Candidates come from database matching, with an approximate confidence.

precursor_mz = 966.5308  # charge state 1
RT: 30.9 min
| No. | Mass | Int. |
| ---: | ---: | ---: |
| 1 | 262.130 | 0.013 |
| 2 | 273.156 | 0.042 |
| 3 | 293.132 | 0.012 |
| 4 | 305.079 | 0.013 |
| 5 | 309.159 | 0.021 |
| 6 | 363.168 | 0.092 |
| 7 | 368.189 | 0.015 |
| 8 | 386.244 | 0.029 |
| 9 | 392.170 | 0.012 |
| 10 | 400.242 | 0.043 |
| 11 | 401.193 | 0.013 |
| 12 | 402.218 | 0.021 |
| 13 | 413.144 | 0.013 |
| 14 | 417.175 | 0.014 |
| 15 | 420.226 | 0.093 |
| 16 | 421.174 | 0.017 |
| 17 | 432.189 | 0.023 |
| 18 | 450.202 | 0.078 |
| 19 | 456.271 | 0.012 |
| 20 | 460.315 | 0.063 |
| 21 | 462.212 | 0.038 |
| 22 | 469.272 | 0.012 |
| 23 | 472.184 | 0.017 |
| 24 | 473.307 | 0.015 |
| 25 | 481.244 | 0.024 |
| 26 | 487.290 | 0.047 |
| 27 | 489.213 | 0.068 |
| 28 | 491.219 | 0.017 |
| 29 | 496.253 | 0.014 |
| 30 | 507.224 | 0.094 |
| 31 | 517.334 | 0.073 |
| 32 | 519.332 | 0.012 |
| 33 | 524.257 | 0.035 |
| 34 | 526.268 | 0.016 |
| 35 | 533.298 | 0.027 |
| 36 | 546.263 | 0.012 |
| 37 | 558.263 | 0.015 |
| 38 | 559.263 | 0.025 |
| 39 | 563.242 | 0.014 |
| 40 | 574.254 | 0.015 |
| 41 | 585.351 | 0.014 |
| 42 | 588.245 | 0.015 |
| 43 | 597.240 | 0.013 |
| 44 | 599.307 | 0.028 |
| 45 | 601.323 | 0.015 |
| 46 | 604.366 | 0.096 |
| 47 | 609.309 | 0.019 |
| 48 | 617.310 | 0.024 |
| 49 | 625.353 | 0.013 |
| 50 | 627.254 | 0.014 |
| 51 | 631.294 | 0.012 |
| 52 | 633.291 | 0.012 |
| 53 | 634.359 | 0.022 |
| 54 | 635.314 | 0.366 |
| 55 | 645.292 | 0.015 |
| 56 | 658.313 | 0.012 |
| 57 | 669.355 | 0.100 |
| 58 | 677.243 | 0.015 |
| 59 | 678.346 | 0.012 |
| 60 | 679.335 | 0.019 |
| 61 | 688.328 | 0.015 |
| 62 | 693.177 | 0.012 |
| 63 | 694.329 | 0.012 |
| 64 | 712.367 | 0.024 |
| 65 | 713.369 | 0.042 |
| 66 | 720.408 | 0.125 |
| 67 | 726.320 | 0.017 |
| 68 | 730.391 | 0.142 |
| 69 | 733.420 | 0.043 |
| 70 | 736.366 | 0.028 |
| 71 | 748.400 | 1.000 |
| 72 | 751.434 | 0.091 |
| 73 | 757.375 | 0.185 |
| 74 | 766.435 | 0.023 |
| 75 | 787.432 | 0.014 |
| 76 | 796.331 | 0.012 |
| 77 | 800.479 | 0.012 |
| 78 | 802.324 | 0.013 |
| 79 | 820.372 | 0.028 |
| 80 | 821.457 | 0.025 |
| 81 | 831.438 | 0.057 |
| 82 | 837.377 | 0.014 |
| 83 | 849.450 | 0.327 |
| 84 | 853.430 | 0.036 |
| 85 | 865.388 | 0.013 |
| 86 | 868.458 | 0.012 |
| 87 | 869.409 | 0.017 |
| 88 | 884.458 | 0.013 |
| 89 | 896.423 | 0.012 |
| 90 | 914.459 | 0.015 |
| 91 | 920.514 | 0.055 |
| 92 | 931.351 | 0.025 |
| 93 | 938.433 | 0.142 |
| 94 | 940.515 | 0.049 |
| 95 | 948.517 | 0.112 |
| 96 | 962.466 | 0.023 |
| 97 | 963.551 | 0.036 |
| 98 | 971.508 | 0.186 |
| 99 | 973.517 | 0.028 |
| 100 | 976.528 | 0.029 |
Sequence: SQFSGKITV 0.99
PTMs: none; Molecular formula: C43H71N11O14; Backbone bonds with an ion: 7 of 8; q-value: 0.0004; Protein: Transmembrane protein 131 (TMEM131, Q92545); Location: 402-410; Organism: Homo sapiens; Order not fixed by the main ion series: S1-Q2
Identified fragments: 273.156 -> int(SGK); 363.168 -> b3; 386.244 -> int(SGKI); 420.226 -> int(FSGK); 432.189 -> b4-H2O; 450.202 -> b4; 460.315 -> y4; 489.213 -> b5-H2O; 507.224 -> b5; 517.334 -> y5; 604.366 -> y6; 617.310 -> b6-H2O; 635.314 -> b6; 720.408 -> a7; 730.391 -> b7-H2O; 733.420 -> y7-H2O; 748.400 -> b7; 751.434 -> y7; 821.457 -> a8; 831.438 -> b8-H2O; 849.450 -> b8; 948.517 -> precursor-H2O

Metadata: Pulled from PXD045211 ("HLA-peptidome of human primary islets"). Organism: Homo sapiens. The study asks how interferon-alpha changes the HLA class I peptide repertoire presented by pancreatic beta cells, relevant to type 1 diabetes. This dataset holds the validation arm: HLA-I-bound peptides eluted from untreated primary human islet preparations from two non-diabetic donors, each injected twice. Sample conditions: material: pancreatic islets; clinical group: non-diabetic donor; treatment: none (untreated); extract: HLA class I-bound peptides (W6/32 immunoprecipitation). No protease digestion was performed before the peptides were measured. The instrument used was timsTOF SCP.